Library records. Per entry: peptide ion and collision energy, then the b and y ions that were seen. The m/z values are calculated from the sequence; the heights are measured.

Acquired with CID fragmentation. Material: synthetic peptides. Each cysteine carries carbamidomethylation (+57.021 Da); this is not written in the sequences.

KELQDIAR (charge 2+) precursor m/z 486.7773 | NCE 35
BEGIN PEAKS
175.119 = 79 (y1+)
237.637 = 1 (y4++)
246.156 = 60 (y2+)
250.147 = 1 (b4++)
258.145 = 50 (b2+)
301.666 = 2 (y5++)
307.661 = 1 (b5++)
358.208 = 16 (y6++)
359.240 = 511 (y3+)
364.203 = 1 (b6++)
371.229 = 61 (b3+)
399.721 = 1 (b7++)
422.730 = 6 (y7++)
474.267 = 222 (y4+)
499.287 = 11 (b4+)
602.326 = 305 (y5+)
614.314 = 283 (b5+)
715.410 = 919 (y6+)
727.398 = 31 (b6+)
798.436 = 60 (b7+)
844.452 = 1000 (y7+)
END PEAKS

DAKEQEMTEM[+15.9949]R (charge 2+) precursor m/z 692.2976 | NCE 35
BEGIN PEAKS
315.166 = 74 (b3+)
322.154 = 161 (y2+)
342.146 = 5 (y5++)
351.159 = 11 (b6++)
444.209 = 230 (b4+)
451.197 = 95 (y3+)
467.203 = 1 (b8++)
531.724 = 1 (b9++)
535.218 = 20 (y8++)
552.245 = 225 (y4+)
572.267 = 77 (b5+)
599.266 = 660 (y9++)
605.242 = 40 (b10++)
634.784 = 988 (y10++)
683.285 = 1000 (y5+)
701.310 = 63 (b6+)
812.328 = 312 (y6+)
832.351 = 83 (b7+)
933.398 = 85 (b8+)
940.386 = 553 (y7+)
1062.441 = 138 (b9+)
1069.429 = 622 (y8+)
1197.524 = 16 (y9+)
1209.476 = 44 (b10+)
END PEAKS

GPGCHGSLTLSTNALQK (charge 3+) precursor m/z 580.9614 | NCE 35
BEGIN PEAKS
212.103 = 6 (b3+)
230.150 = 5 (y4++)
255.100 = 6 (b5++)
275.171 = 44 (y2+)
283.611 = 10 (b6++)
287.171 = 4 (y5++)
327.127 = 22 (b7++)
337.695 = 23 (y6++)
372.134 = 70 (b4+)
381.211 = 124 (y7++)
383.669 = 77 (b8++)
388.255 = 59 (y3+)
434.193 = 182 (b9++)
437.753 = 111 (y8++)
459.293 = 136 (y4+)
488.277 = 101 (y9++)
490.735 = 776 (b10++)
509.193 = 40 (b5+)
534.251 = 260 (b11++)
544.819 = 76 (y10++)
573.336 = 242 (y5+)
584.774 = 3 (b12++)
588.335 = 8 (y11++)
641.796 = 61 (b13++)
653.246 = 25 (b7+)
674.383 = 417 (y6+)
677.314 = 106 (b14++)
685.375 = 26 (y13++)
733.856 = 74 (b15++)
761.415 = 1000 (y7+)
765.391 = 15 (y14++)
766.330 = 157 (b8+)
793.901 = 40 (y15++)
797.886 = 235 (b16++)
842.428 = 3 (y16++)
867.378 = 178 (b9+)
874.499 = 195 (y8+)
975.547 = 41 (y9+)
980.462 = 97 (b10+)
1067.494 = 15 (b11+)
1088.631 = 1 (y10+)
1168.542 = 3 (b12+)
1175.663 = 1 (y11+)
1232.684 = 1 (y12+)
1353.622 = 1 (b14+)
END PEAKS

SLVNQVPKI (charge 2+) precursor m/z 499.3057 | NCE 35
BEGIN PEAKS
201.123 = 187 (b2+)
260.197 = 78 (y2+)
292.692 = 1 (y5++)
300.192 = 93 (b3+)
349.713 = 4 (y6++)
357.250 = 1000 (y3+)
399.248 = 205 (y7++)
414.235 = 30 (b4+)
433.758 = 40 (b8++)
456.318 = 160 (y4+)
542.293 = 99 (b5+)
584.377 = 54 (y5+)
641.362 = 515 (b6+)
698.420 = 340 (y6+)
738.414 = 54 (b7+)
797.488 = 473 (y7+)
866.509 = 33 (b8+)
910.572 = 1 (y8+)
END PEAKS

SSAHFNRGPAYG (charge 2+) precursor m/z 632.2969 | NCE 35
BEGIN PEAKS
239.103 = 43 (y2+)
246.108 = 1 (b3+)
310.140 = 2 (y3+)
310.661 = 1 (y6++)
383.167 = 127 (b4+)
400.694 = 12 (b7++)
407.193 = 45 (y4+)
429.204 = 32 (b8++)
441.217 = 3 (y8++)
464.214 = 62 (y5+)
477.731 = 71 (b9++)
509.746 = 631 (y9++)
513.249 = 1000 (b10++)
530.236 = 147 (b5+)
545.265 = 182 (y10++)
588.781 = 58 (y11++)
594.781 = 823 (b11++)
620.315 = 67 (y6+)
644.279 = 29 (b6+)
734.358 = 318 (y7+)
800.380 = 98 (b7+)
857.401 = 73 (b8+)
881.426 = 479 (y8+)
954.454 = 2 (b9+)
1018.485 = 60 (y9+)
1025.491 = 55 (b10+)
1089.522 = 12 (y10+)
1176.554 = 2 (y11+)
END PEAKS

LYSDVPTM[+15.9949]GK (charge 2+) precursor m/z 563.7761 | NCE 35
BEGIN PEAKS
204.134 = 10 (y2+)
275.139 = 6 (y5++)
277.155 = 248 (b2+)
324.673 = 3 (y6++)
351.170 = 10 (y3+)
364.187 = 58 (b3+)
382.186 = 1 (y7++)
425.702 = 15 (y8++)
452.217 = 16 (y4+)
479.214 = 77 (b4+)
507.234 = 69 (y9++)
549.270 = 833 (y5+)
578.282 = 264 (b5+)
648.339 = 118 (y6+)
675.335 = 6 (b6+)
763.365 = 123 (y7+)
776.383 = 4 (b7+)
850.398 = 1000 (y8+)
923.418 = 20 (b8+)
980.439 = 16 (b9+)
1013.461 = 42 (y9+)
END PEAKS

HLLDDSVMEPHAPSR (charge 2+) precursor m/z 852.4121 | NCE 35
BEGIN PEAKS
251.150 = 81 (b2+)
262.151 = 3 (y2+)
359.204 = 195 (y3+)
364.234 = 28 (b3+)
397.201 = 2 (y7++)
430.241 = 100 (y4+)
456.218 = 4 (b8++)
479.261 = 101 (b4+)
512.256 = 5 (y9++)
555.772 = 8 (y10++)
567.300 = 30 (y5+)
569.266 = 5 (b10++)
594.288 = 212 (b5+)
613.285 = 8 (y11++)
637.795 = 5 (b11++)
664.353 = 1000 (y6+)
670.799 = 11 (y12++)
673.314 = 4 (b12++)
681.320 = 70 (b6+)
721.840 = 7 (b13++)
727.341 = 90 (y13++)
765.356 = 9 (b14++)
780.389 = 181 (b7+)
783.883 = 119 (y14++)
793.395 = 232 (y7+)
911.429 = 166 (b8+)
924.436 = 405 (y8+)
1023.504 = 132 (y9+)
1040.472 = 708 (b9+)
1110.536 = 427 (y10+)
1137.525 = 22 (b10+)
1225.563 = 261 (y11+)
1274.583 = 118 (b11+)
1340.590 = 254 (y12+)
1345.620 = 360 (b12+)
1442.673 = 5 (b13+)
1453.674 = 579 (y13+)
1529.705 = 11 (b14+)
1566.758 = 46 (y14+)
END PEAKS

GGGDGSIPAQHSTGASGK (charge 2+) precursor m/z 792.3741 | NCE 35
BEGIN PEAKS
287.099 = 15 (b4+)
291.166 = 14 (y3+)
344.120 = 6 (b5+)
362.203 = 5 (y4+)
419.225 = 17 (y5+)
431.152 = 11 (b6+)
472.233 = 2 (y10++)
489.225 = 1 (b11++)
520.760 = 81 (y11++)
544.236 = 54 (b7+)
577.302 = 22 (y12++)
583.265 = 3 (b13++)
607.305 = 57 (y7+)
611.776 = 2 (b14++)
620.818 = 4 (y13++)
641.289 = 3 (b8+)
649.328 = 215 (y14++)
690.811 = 2 (b16++)
706.842 = 14 (y15++)
712.326 = 5 (b9+)
719.321 = 5 (b17++)
735.353 = 28 (y16++)
744.363 = 78 (y8+)
763.863 = 3 (y17++)
840.385 = 10 (b10+)
872.422 = 26 (y9+)
943.459 = 25 (y10+)
977.444 = 40 (b11+)
1040.512 = 1000 (y11+)
1064.476 = 15 (b12+)
1153.596 = 35 (y12+)
1165.523 = 12 (b13+)
1222.545 = 6 (b14+)
1240.628 = 8 (y13+)
1293.582 = 18 (b15+)
1297.650 = 4 (y14+)
1380.614 = 13 (b16+)
1437.635 = 5 (b17+)
END PEAKS

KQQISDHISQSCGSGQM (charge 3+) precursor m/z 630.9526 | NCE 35
BEGIN PEAKS
257.161 = 4 (b2+)
278.117 = 8 (y2+)
335.138 = 15 (y3+)
350.685 = 2 (b6++)
385.219 = 9 (b3+)
419.214 = 13 (b7++)
422.170 = 21 (y4+)
475.756 = 35 (b8++)
479.192 = 47 (y5+)
498.303 = 19 (b4+)
519.272 = 71 (b9++)
583.302 = 122 (b10++)
585.336 = 48 (b5+)
596.248 = 34 (y11++)
626.818 = 1 (b11++)
639.223 = 17 (y6+)
653.761 = 13 (y12++)
697.277 = 19 (y13++)
700.362 = 11 (b6+)
706.833 = 208 (b12++)
726.255 = 62 (y7+)
735.344 = 149 (b13++)
778.860 = 388 (b14++)
807.370 = 160 (b15++)
837.421 = 11 (b7+)
854.313 = 65 (y8+)
871.400 = 1000 (b16++)
881.878 = 65 (y16++)
941.345 = 16 (y9+)
950.505 = 5 (b8+)
1037.537 = 5 (b9+)
1054.429 = 1 (y10+)
END PEAKS

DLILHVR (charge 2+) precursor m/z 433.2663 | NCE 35
BEGIN PEAKS
175.119 = 62 (y1+)
229.118 = 427 (b2+)
262.669 = 51 (y4++)
274.187 = 123 (y2+)
319.211 = 556 (y5++)
342.202 = 277 (b3+)
346.211 = 20 (b6++)
375.753 = 297 (y6++)
411.246 = 526 (y3+)
455.286 = 39 (b4+)
524.330 = 1000 (y4+)
592.345 = 72 (b5+)
637.414 = 466 (y5+)
691.414 = 60 (b6+)
END PEAKS